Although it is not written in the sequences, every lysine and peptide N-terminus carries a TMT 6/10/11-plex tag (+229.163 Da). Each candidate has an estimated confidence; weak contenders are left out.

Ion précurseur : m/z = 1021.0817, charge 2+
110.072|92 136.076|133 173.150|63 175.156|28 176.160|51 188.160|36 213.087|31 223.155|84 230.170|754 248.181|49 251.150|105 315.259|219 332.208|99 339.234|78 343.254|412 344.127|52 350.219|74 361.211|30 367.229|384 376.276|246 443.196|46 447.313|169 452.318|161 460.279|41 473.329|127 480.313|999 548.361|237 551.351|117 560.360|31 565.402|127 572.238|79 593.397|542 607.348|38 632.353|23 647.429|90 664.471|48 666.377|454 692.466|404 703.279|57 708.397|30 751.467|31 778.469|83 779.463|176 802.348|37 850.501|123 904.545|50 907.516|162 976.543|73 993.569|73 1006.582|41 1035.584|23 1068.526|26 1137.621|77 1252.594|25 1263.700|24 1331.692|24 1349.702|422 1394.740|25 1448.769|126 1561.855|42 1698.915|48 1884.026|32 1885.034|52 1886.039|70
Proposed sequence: IHIVPDMVEMVTAK
Assignment confidence: 0.99
PTMs: only the fixed ones
Molecular formula: C86[13C]8H159N19[15N]2O24S2
Calculated mass: 2040.1517 Da
Intensity explained: 71%
Protein: Nebulin (NEB, F6U1P4)
Protein positions: 6000-6013
Taxon: Equus caballus
Residues the ladder does not order: P5-D6
Peaks accounted for: b2 (480.313), tag ion (230.170), b3 (593.397), y10 (1349.702), b1 (343.254), b4 (692.466), y1 (376.276), y3 (548.361), a1 (315.259), y2 (447.313), y6 (907.516), a2 (452.318), a3 (565.402), y11 (1448.769), int. HI (251.150), imm(H) (110.072), y4 (647.429), int. HI-CO (223.155), y5 (778.469), int. PDMVE (572.238), y8 (1137.621), int. HIV (350.219), int. PDMVEM (703.279), int. PDM (344.127), b6 (904.545), a4 (664.471), y13 (1698.915), int. VPDM (443.196), y12 (1561.855), y7 (1006.582), int. PD (213.087), b10 (1394.740), b9 (1263.700), y10-H2O (1331.692), b7 (1035.584), b9^2 (632.353)

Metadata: The sample material stems from Equus caballus. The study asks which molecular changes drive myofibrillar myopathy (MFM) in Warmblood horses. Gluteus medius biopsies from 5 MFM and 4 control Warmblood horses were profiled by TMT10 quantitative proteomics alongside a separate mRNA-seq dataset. Proteolysis was carried out with trypsin. Data acquired on Q Exactive HF.